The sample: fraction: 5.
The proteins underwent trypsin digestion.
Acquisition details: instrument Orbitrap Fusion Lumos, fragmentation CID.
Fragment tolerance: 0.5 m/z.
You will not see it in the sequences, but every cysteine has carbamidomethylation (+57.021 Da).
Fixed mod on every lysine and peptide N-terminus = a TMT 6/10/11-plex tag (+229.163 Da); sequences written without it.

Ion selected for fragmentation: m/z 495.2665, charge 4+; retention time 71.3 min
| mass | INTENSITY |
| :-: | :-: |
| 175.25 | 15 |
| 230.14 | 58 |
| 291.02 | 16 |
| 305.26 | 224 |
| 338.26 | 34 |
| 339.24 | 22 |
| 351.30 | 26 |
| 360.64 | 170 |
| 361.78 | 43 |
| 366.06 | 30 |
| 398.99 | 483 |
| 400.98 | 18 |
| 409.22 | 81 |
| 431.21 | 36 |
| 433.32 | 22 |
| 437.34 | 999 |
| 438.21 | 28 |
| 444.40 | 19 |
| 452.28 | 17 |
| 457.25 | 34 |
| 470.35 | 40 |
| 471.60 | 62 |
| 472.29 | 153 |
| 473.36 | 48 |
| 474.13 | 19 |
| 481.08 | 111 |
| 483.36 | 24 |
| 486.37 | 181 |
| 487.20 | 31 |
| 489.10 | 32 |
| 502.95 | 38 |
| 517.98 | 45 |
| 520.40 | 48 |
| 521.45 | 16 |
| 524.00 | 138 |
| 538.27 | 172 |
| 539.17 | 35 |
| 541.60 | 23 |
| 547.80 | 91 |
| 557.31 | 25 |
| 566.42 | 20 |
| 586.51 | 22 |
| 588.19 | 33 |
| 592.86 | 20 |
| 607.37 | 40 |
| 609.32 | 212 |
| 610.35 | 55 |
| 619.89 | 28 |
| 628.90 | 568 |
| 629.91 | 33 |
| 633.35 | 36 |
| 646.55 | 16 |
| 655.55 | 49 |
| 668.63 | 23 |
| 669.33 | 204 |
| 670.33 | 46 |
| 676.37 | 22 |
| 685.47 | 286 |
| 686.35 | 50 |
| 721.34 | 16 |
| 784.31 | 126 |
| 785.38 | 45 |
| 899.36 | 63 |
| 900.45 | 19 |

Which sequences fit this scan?
IEHLKDDMEAYR
Certainty: secure, 99%

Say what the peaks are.
y(2) 338.26 | y(3) 409.22 | y(4) 538.27 | y(5) 669.33 | y(6) 784.31 | y(7) 899.36 | y(8)++ 628.90 | y(9)++ 685.47 | b(2) 472.29 | b(3) 609.32 | b(3)++ 305.26 | b(6)+++ 398.99 | b(7)++ 655.55 | b(7)+++ 437.34 | b(8)+++ 481.08 | b(9)+++ 524.00 | b(10)+++ 547.80 | b(2) isotope 473.36 | y(4) isotope 539.17 | b(3) isotope 610.35 | y(5) isotope 670.33 | y(7) isotope 900.45

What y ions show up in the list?
y2, y3, y4, y5, y6, y7, y8 and y9.

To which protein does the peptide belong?
TBC1 domain family member 2A (TBC1D2, Q9BYX2), residues 454 to 465.

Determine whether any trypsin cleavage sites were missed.
1 altogether: after K5.